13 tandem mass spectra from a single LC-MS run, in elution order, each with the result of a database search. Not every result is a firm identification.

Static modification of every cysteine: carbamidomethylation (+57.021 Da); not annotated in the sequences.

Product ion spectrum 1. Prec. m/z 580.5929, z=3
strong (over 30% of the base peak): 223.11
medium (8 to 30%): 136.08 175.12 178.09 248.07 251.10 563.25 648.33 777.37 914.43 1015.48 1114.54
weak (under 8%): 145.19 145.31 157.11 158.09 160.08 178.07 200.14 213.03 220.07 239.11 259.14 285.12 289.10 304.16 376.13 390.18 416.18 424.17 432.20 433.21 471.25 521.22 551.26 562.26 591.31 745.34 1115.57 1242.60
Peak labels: 591.31 (y5); 648.33 (y6 +G); 777.37 (y7 +E); 914.43 (y8 +H); 1015.48 (y9 +T); 1114.54 (y10 +V); 1242.60 (y11 +Q); 745.34 (y13^2 +SC); 251.10 (b2 +SY); 223.11 (a2); 239.11 (int. TH); 248.07 (int. SC); 289.10 (int. CQ); 136.08 (Y immonium)
Potential peptides:
1. SYSCQVTHEGS[Formyl]TVEK, 70%
2. SYSCQVTHEGST[Formyl]VEK, 15%
3. something unlisted, 15%

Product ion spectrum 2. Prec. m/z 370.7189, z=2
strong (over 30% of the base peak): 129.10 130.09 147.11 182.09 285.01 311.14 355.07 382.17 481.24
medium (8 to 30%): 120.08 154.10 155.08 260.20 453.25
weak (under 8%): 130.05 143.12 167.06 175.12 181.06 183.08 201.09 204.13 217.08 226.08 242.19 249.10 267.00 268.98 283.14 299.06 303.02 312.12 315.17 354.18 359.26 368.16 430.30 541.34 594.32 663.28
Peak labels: 147.11 (y1 +K); 260.20 (y2 +L); 359.26 (y3 +V); 430.30 (y4 +A); 541.34 (y5 +E[Dehydrated]); 311.14 (b3 +QAE[Dehydrated]); 382.17 (b4 +A); 481.24 (b5 +V); 594.32 (b6 +L); 129.10 (y1-H2O); 130.09 (y1-NH3); 242.19 (y2-H2O); 182.09 (b2-H2O); 183.08 (b2-NH3); 283.14 (a3); 354.18 (a4); 453.25 (a5)
Potential peptides:
1. QAE[Dehydrated]AVLK, 90%
Modified residues: dehydration on E3; Formula: C33H57N9O10; Monoisotopic mass: 739.4228 Da; Precursor mass error: +0.6 ppm

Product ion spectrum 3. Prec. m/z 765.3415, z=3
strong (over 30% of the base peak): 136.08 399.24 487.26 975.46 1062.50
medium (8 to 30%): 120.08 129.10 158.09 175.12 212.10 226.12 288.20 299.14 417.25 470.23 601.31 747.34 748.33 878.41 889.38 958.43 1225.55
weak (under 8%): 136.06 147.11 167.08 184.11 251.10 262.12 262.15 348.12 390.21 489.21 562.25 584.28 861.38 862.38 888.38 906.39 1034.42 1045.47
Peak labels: 175.12 (y1 +R); 262.15 (y2 +S); 487.26 (y4 +PQ); 601.31 (y5 +N); 878.41 (y7 +NY); 975.46 (y8 +P); 1062.50 (y9 +S); 1225.55 (y10 +Y); 262.12 (b2 +FN); 390.21 (b3 +K); 748.33 (b6 +N[Deamidated]NE); 906.39 (b8 +GT); 158.09 (y1-NH3); 470.23 (y4-NH3); 584.28 (y5-NH3); 747.34 (y6-NH3); 861.38 (y7-NH3); 958.43 (y8-NH3); 1045.47 (y9-NH3); 888.38 (b8-H2O); 889.38 (b8-NH3); 184.11 (int. PN-CO); 212.10 (int. PN); 226.12 (int. PQ); 251.10 (int. YS); 299.14 (int. SPN); 489.21 (int. PNYN); 120.08 (F immonium); 136.08 (Y immonium); 862.38 (y7-NH3 isotope)
Potential peptides:
1. FNKN[Deamidated]NEGTYYSPNYNPQSR, 45%
2. FNKNN[Deamidated]EGTYYSPNYNPQSR, 40%
3. FN[Deamidated]KNNEGTYYSPNYNPQSR, 5%

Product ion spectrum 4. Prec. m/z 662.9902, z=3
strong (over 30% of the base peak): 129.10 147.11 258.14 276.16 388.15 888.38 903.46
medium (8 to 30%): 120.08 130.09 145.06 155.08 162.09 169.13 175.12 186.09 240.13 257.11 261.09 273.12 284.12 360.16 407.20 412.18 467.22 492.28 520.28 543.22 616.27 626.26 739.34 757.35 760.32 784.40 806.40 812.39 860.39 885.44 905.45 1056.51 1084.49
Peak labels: 147.11 (y1 +K); 492.28 (y4 +MTL); 806.40 (y7 +GQQ[Deamidated]); 903.46 (y8 +P); 145.06 (b2 +SG); 273.12 (b3 +Q); 360.16 (b4 +S); 760.32 (b7 +EDR); 888.38 (b8 +Q); 1084.49 (b10 +PV); 129.10 (y1-H2O); 130.09 (y1-NH3); 885.44 (y8-H2O); 739.34 (b14-H2O^2); 860.39 (a8); 1056.51 (a10); 155.08 (int. PG); 186.09 (int. GQ); 261.09 (int. Q[Deamidated]M); 412.18 (int. PGQQ[Deamidated]); 543.22 (int. PGQQ[Deamidated]M)
Potential peptides:
1. SGQSEDRQPVPGQQ[Deamidated]MTLK, 50%
2. SGQSEDRQPVPGQ[Deamidated]QMTLK, 45%

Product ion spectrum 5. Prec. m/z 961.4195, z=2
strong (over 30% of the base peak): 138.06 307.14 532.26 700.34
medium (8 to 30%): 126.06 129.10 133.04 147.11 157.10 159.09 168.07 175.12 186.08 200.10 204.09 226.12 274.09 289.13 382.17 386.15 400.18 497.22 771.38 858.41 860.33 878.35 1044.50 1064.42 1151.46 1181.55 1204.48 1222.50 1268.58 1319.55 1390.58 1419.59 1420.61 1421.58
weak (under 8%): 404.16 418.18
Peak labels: 147.11 (y1 +K); 307.14 (y2 +C); 532.26 (y4 +PQ); 700.34 (y6 +PA); 771.38 (y7 +A); 858.41 (y8 +S); 1044.50 (y9 +W); 1181.55 (y10 +H); 1268.58 (y11 +S); 157.10 (b1 +[Carbamyl]-L); 404.16 (b3 +SC); 878.35 (b7); 1064.42 (b8 +W); 1151.46 (b9 +S); 1222.50 (b10 +A); 1319.55 (b11 +P); 1390.58 (b12 +A); 289.13 (y2-H2O); 418.18 (y3-NH3); 226.12 (b2-H2O); 386.15 (b3-H2O); 860.33 (b7-H2O); 1204.48 (b10-H2O); 129.10 (a1); 133.04 (C(cam) immonium); 159.09 (W immonium)
Potential peptides:
1. [Carbamyl]-LSCSYSHWSAPAPQCK, 90%
Modified residues: carbamylation on the N-terminus; Formula: C82H120N24O26S2; Monoisotopic mass: 1920.8247 Da; Precursor mass error: -0.1 ppm

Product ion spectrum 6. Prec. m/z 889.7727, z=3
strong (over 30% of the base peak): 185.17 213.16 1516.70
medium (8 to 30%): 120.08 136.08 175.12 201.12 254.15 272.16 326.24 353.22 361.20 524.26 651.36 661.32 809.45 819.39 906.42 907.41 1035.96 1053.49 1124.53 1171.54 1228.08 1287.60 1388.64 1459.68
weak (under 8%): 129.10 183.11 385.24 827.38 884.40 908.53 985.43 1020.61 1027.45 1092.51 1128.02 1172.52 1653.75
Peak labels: 175.12 (y1 +R); 361.20 (y2 +W); 524.26 (y3 +Y); 661.32 (y4 +H); 819.39 (y6 +GT); 906.42 (y7 +S); 1053.49 (y8 +F); 1124.53 (y9 +A); 1287.60 (y10 +Y); 1388.64 (y11 +T); 1459.68 (y12 +A); 1516.70 (y13 +G); 1653.75 (y14 +H); 827.38 (y14^2); 884.40 (y15^2 +N); 985.43 (y17^2 +SD); 1035.96 (y18^2 +T); 1092.51 (y19^2 +L); 1128.02 (y20^2 +A); 1171.54 (y21^2 +S); 1228.08 (y22^2 +L); 213.16 (b2 +LV); 326.24 (b3 +L); 1027.45 (y18-NH3^2); 185.17 (a2); 183.11 (int. LS-H2O); 201.12 (int. LS); 254.15 (int. LSA-H2O); 272.16 (int. LSA); 385.24 (int. LSAL); 120.08 (F immonium); 136.08 (Y immonium)
Potential peptides:
1. LVLSALTSDNHGATYAFSGTHYWR, 99%
Modified residues: none; Formula: C121H175N33O36; Monoisotopic mass: 2666.2877 Da; Precursor mass error: +3.2 ppm

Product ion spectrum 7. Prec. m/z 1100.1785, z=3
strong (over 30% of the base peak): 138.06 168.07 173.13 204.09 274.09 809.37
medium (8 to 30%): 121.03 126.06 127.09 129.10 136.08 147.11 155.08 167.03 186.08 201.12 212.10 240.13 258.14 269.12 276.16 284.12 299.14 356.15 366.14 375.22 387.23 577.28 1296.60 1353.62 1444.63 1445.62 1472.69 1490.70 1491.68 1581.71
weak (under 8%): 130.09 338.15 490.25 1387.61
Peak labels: 147.11 (y1 +K); 276.16 (y2 +E); 375.22 (y3 +V); 490.25 (y4 +D); 577.28 (y5 +S); 1387.61 (y11); 1444.63 (y12 +G); 1581.71 (y13 +H); 1472.69 (y26^2); 201.12 (b2 +SL); 258.14 (b3 +G); 1491.68 (b15); 129.10 (y1-H2O); 130.09 (y1-NH3); 240.13 (b3-H2O); 173.13 (a2); 269.12 (int. GPN); 299.14 (int. PNS); 356.15 (int. GPNS); 136.08 (Y immonium)
Potential peptides:
1. SLGPNSCSANGP[Oxidation]GLYLIHGPNLYCYSDVEK, 30%
2. something unlisted, 70%

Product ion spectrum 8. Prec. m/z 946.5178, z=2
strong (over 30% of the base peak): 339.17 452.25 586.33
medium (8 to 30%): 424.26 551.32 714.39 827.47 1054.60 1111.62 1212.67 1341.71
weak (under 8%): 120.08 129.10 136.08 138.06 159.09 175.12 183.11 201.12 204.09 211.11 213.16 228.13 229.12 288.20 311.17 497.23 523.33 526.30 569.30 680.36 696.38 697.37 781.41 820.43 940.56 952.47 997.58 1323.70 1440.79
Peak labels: 175.12 (y1 +R); 288.20 (y2 +L); 586.33 (y6); 714.39 (y7 +Q); 827.47 (y8 +I); 940.56 (y9 +L); 997.58 (y10 +G); 1054.60 (y11 +G); 1111.62 (y12 +G); 1212.67 (y13 +T); 1341.71 (y14 +E); 1440.79 (y15 +V); 211.11 (b2 +[Glu->pyro-Glu]-EV); 339.17 (b3 +Q); 452.25 (b4 +L); 551.32 (b5 +V); 680.36 (b6 +E); 781.41 (b7 +T); 952.47 (b10 +GGG); 569.30 (y6-NH3); 696.38 (y7-H2O); 697.37 (y7-NH3); 1323.70 (y14-H2O); 820.43 (b8-H2O); 183.11 (a2); 311.17 (a3); 424.26 (a4); 523.33 (a5); 201.12 (int. SL); 213.16 (int. LV); 228.13 (int. VQ); 229.12 (int. VE)
Potential peptides:
1. [Glu->pyro-Glu]-EVQLVETGGGLIQPGGSLR, 75%
2. something unlisted, 25%

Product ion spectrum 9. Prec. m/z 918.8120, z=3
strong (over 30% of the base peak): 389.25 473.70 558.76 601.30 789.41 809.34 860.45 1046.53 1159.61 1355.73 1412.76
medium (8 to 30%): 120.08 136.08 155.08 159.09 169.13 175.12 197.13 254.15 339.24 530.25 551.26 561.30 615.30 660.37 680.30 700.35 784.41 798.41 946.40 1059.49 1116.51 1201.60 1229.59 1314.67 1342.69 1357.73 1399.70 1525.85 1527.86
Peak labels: 175.12 (y1 +R); 389.25 (y3 +TI); 561.30 (y5 +GD); 660.37 (y6 +V); 789.41 (y7 +E); 860.45 (y8 +A); 1046.53 (y9 +W); 1159.61 (y10 +I); 1355.73 (y12 +PV); 1412.76 (y13 +G); 1525.85 (y14 +L); 551.26 (b5); 680.30 (b6 +E); 809.34 (b7 +E); 946.40 (b8 +H); 473.70 (b8^2); 1059.49 (b9 +L); 530.25 (b9^2); 1116.51 (b10 +G); 558.76 (b10^2); 1229.59 (b11 +I); 615.30 (b11^2); 1342.69 (b12 +L); 1399.70 (b13 +G); 700.35 (b13^2); 798.41 (b15^2 +PV); 1201.60 (a11); 1314.67 (a12); 155.08 (int. GP); 169.13 (int. PV-CO); 197.13 (int. PV); 254.15 (int. GPV); 159.09 (W immonium)
Potential peptides:
1. [Glu->pyro-Glu]-ERGPEEEHLGILGPVIWAEVGDTIR, 55%
2. something unlisted, 45%

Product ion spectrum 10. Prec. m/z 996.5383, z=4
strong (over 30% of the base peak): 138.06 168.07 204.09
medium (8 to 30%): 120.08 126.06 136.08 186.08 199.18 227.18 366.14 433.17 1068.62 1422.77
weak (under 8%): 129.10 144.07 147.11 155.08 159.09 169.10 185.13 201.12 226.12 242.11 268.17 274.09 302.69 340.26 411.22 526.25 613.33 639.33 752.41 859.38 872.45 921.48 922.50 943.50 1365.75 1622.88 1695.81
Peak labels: 147.11 (y1 +K); 1068.62 (y9); 1365.75 (y12 +PAE); 1422.77 (y13 +G); 1622.88 (y15 +TV); 227.18 (b2 +LL); 340.26 (b3 +L); 129.10 (y1-H2O); 752.41 (y14-H2O^2); 199.18 (a2); 226.12 (int. APG); 268.17 (int. LPG); 433.17 (int. PGYD); 120.08 (F immonium); 136.08 (Y immonium)
Potential peptides:
1. LLLPGIYTVSATAPGYDPETVTVTVGPAEPTLVNFHLK with an M+2 precursor, 60%
2. something unlisted, 40%

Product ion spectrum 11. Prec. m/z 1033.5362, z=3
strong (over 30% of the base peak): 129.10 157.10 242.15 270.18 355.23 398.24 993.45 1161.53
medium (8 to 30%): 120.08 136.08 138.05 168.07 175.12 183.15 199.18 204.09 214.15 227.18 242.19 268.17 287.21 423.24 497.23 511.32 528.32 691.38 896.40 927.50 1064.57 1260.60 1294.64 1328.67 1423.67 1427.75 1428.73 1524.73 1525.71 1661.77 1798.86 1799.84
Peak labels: 175.12 (y1 +R); 423.24 (y3 +FT); 896.40 (y7); 993.45 (y8 +P); 497.23 (y8^2); 1161.53 (y10 +PA); 1260.60 (y11 +V); 1423.67 (y12 +Y); 1524.73 (y13 +T); 1661.77 (y14 +H); 1294.64 (y22^2); 157.10 (b1 +[Carbamyl]-L); 270.18 (b2 +L); 398.24 (b3 +Q); 511.32 (b4 +L); 129.10 (a1); 242.19 (a2); 214.15 (int. LQ-CO); 242.15 (int. LQ); 268.17 (int. PLG); 355.23 (int. LQL); 528.32 (int. PLGFL); 691.38 (int. PLGFLY); 120.08 (F immonium); 136.08 (Y immonium)
Potential peptides:
1. [Carbamyl]-LLQLPLGFLYVHHTYVPAPPCTDFTR, 90%
Modified residues: carbamylation on the N-terminus; Formula: C146H216N36O37S; Monoisotopic mass: 3097.5848 Da; Precursor mass error: +0.6 ppm

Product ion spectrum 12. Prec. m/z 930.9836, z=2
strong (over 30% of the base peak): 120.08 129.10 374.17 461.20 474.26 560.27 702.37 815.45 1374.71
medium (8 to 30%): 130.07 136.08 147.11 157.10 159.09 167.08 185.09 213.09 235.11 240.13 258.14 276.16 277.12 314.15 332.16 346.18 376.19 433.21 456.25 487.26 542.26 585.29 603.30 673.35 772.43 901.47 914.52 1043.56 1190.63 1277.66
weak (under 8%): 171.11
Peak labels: 147.11 (y1 +K); 276.16 (y2 +E); 474.26 (y4 +PT); 603.30 (y5 +E); 702.37 (y6 +V); 815.45 (y7 +I); 914.52 (y8 +V); 1043.56 (y9 +E); 1190.63 (y10 +F); 1277.66 (y11 +S); 1374.71 (y12 +P); 374.17 (b3 +[Glu->pyro-Glu]-EYV); 487.26 (b4 +L); 129.10 (y1-H2O); 258.14 (y2-H2O); 456.25 (y4-H2O); 585.29 (y5-H2O); 346.18 (a3); 157.10 (int. PS-CO); 167.08 (int. PS-H2O); 185.09 (int. PS); 235.11 (int. SF); 277.12 (int. FE); 314.15 (int. PSF-H2O); 332.16 (int. PSF); 376.19 (int. FEV); 461.20 (int. PSFE); 560.27 (int. PSFEV); 673.35 (int. PSFEVI); 120.08 (F immonium); 136.08 (Y immonium)
Potential peptides:
1. [Glu->pyro-Glu]-EYVLPSFEVIVEPTEK, 75%
2. something unlisted, 25%

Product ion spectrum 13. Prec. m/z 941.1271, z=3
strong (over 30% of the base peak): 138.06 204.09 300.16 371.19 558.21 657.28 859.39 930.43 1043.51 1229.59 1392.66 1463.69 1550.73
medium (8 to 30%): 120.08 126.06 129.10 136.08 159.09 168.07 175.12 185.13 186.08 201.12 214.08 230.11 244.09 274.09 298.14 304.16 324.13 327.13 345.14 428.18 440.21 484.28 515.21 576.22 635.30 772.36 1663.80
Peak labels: 175.12 (y1 +R); 304.16 (y2 +E); 635.30 (y5 +TTE); 772.36 (y6 +H); 859.39 (y7 +S); 930.43 (y8 +A); 1043.51 (y9 +I); 1229.59 (y10 +W); 1392.66 (y11 +Y); 1463.69 (y12 +A); 1550.73 (y13 +S); 1663.80 (y14 +L); 576.22 (b5); 214.08 (b2-H2O); 558.21 (b5-H2O); 657.28 (b6-H2O); 185.13 (int. IA); 201.12 (int. TV); 230.11 (int. TQ); 244.09 (int. QD); 300.16 (int. ALD); 327.13 (int. TQD-H2O); 345.14 (int. TQD); 371.19 (int. ALDA); 136.08 (Y immonium); 159.09 (W immonium)
Potential peptides:
1. [Carbamyl]-STQDTVIALDALSAYWIASHTTEER, 85%
2. something unlisted, 15%
Modified residues: carbamylation on the N-terminus; Formula: C122H189N33O44; Monoisotopic mass: 2820.3566 Da; Precursor mass error: +1.0 ppm

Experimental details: The sample under study is from Homo sapiens. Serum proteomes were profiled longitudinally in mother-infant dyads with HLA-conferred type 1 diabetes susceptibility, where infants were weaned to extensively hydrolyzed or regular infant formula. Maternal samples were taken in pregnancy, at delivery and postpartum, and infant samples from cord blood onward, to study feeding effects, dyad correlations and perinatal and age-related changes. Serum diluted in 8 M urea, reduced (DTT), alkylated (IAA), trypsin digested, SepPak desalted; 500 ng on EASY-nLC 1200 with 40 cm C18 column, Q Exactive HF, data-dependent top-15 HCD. Experimental condition: material: serum; clinical group: HLA-conferred type 1 diabetes risk; time: time of delivery. The protease used was trypsin. Measured on Q Exactive HF (HCD).